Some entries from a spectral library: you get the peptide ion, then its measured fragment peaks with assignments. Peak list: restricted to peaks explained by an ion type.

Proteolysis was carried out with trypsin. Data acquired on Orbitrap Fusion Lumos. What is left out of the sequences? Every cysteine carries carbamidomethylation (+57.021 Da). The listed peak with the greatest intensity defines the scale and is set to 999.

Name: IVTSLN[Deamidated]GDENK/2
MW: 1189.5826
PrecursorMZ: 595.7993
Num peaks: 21
129.102 164 y1-H2O
147.113 125 y1
171.077 46 int TS-H2O
185.165 730 a2
189.087 54 int TS
201.123 66 int VT
213.160 341 b2
245.077 99 int DE
261.156 120 y2
372.186 61 y3-H2O
390.199 73 y3
417.126 66 int N[Deamidated]GDE
430.197 75 y8-H2O^2
562.247 343 y5
660.249 81 y6-NH3
677.273 653 y6
790.353 262 y7
877.389 310 y8
930.444 47 b9
960.428 70 y9-H2O
978.438 999 y9
Confidence in the match: 99%

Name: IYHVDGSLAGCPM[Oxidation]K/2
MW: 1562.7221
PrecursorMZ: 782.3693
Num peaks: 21
136.076 168 imm. Y
147.112 238 y1
249.160 129 a2
294.148 150 y2
327.203 443 y3-CH4SO
352.162 93 int HVD
391.200 567 y3
396.202 146 b3-H2O
414.212 999 b3
544.251 114 y5-CH4SO
551.234 115 y4
615.292 125 y6-CH4SO
628.317 80 b5
644.293 134 y12^2
754.362 140 b7-H2O
872.422 169 y9-CH4SO
936.432 159 y9
987.453 805 y10-CH4SO
1051.443 182 y10
1086.516 448 y11-CH4SO
1150.518 169 y11
Confidence in the match: 99%

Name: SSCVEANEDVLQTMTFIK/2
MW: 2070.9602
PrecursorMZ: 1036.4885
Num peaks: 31
226.082 510 int NE-H2O
229.118 200 int VE
232.111 516 int CV-CO
242.150 147 int LQ
244.093 686 int NE
248.070 131 int SC
249.124 136 int TF
260.107 291 int CV
260.197 265 y2
317.092 999 b3-H2O
335.103 586 b3
359.121 184 int NED
389.151 275 int CVE
407.267 286 y3
434.170 181 b4
444.175 103 int EANE
458.186 134 int NEDV
508.314 612 y4
545.201 99 b5-H2O
639.352 467 y5
740.405 739 y6
851.440 227 y7-NH3
868.460 547 y7
981.546 768 y8
1080.610 207 y9
1195.640 288 y10
1324.683 244 y11
1509.772 471 y13
1620.798 111 y14-H2O
1621.780 118 y14-NH3
1638.808 466 y14
Confidence in the match: 99%